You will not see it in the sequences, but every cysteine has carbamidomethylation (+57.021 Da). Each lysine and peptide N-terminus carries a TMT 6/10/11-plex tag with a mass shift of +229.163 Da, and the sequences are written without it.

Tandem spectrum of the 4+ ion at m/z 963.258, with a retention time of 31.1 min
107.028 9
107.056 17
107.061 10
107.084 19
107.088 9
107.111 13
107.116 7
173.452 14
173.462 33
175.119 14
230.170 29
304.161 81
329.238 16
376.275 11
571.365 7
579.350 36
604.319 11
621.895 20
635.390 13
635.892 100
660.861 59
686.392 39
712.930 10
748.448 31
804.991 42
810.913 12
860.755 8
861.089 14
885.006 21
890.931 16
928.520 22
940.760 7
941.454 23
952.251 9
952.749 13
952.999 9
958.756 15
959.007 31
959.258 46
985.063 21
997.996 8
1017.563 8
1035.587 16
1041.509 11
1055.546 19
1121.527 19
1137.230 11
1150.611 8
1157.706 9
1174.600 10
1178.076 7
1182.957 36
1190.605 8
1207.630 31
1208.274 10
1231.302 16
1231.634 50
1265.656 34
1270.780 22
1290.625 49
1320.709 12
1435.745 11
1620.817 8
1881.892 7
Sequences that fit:
- VLEDNKLPGAICSLTCGGADIGTAMAKDER, probability 0.99
Molecular formula: C154[13C]12H280N41[15N]3O53S3; Theoretical neutral mass: 3849.0043 Da; Explained intensity: 76%; From protein: Alpha-aminoadipic semialdehyde dehydrogenase (ALDH7A1, P49419); Taxon: Homo sapiens; Neutral mass: 3849.003 Da
Assigned peaks:
- y1, 175.119
- whole tag, 230.170
- y2, 304.161
- b1, 329.238
- b3, 571.365
- b6²⁺, 579.350
- y9²⁺, 604.319
- b7²⁺, 635.892
- y10²⁺, 660.861
- b4, 686.392
- b9²⁺, 712.930
- b10²⁺, 748.448
- b11²⁺, 804.991
- y14²⁺, 810.913
- y23³⁺, 860.755
- y23³⁺ M+1, 861.089
- b12²⁺, 885.006
- y15²⁺, 890.931
- b13²⁺, 928.520
- y16²⁺, 941.454
- p-H2O⁴⁺, 958.756
- p-NH3⁴⁺, 959.007
- p-NH3⁴⁺ M+1, 959.258
- b14²⁺, 985.063
- y17²⁺, 997.996
- b15²⁺, 1035.587
- y18²⁺, 1041.509
- y26³⁺, 1055.546
- y19²⁺, 1121.527
- y8, 1150.611
- y29³⁺, 1174.600
- y20²⁺, 1178.076
- b28³⁺, 1182.957
- y9-NH3, 1190.605
- y9, 1207.630
- b20²⁺, 1265.656
- b7, 1270.780
- y23²⁺, 1290.625
- y10, 1320.709
- y11, 1435.745
- y14, 1620.817
- y16, 1881.892

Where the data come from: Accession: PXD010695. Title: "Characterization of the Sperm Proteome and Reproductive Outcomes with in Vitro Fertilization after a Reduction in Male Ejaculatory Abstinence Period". In terms of species, the sample is from Homo sapiens. Proteins were subjected to digestion with trypsin. For these measurements the instrument was Orbitrap Fusion and fragmentation was done by HCD.